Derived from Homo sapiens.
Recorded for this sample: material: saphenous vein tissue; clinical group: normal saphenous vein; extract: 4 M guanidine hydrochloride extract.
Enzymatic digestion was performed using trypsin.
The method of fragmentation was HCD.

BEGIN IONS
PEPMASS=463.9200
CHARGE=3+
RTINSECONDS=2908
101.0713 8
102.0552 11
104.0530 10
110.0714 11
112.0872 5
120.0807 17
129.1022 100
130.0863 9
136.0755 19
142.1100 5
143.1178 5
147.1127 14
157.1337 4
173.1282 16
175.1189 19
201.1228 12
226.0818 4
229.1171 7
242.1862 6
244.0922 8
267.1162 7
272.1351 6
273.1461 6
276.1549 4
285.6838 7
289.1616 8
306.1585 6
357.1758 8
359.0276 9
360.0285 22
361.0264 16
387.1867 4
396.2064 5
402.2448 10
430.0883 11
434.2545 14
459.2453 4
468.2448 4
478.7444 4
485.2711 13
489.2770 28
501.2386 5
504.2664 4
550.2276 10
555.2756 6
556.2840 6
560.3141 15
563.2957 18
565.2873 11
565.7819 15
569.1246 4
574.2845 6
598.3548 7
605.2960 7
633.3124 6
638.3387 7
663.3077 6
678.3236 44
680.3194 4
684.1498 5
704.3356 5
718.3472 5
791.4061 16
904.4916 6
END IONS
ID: LKQDILDEMRK isolated at M+1
Confidence in the match: very likely, 90%
Mods: none; Chemical formula: C59H105N17O19S; Monoisotopic mass: 1387.7493 Da; Matched intensity: 48%; Bond coverage: 8 of 10; From protein: Protein enabled homolog (ENAH, Q8N8S7); Order not fixed by the main ion series: Q3-D4, M9-R10
Explained peaks: 129.1022 = y1-H2O, 678.3236 = y5, 563.2957 = y4, 791.4061 = y6, 565.7819 = y9-NH3++, 434.2545 = y3, 147.1127 = y1, 485.2711 = b4, 565.2873 = y9-H2O++, 102.0552 = imm. E, 104.0530 = imm. M, 130.0863 = y1-NH3, 101.0713 = imm. Q, 357.1758 = int. QDI, 598.3548 = b5, 638.3387 = y10++, 904.4916 = y7, 273.1461 = y4-H2O++, 242.1862 = b2, 112.0872 = imm. R-NH3, 396.2064 = y6++, 468.2448 = b4-NH3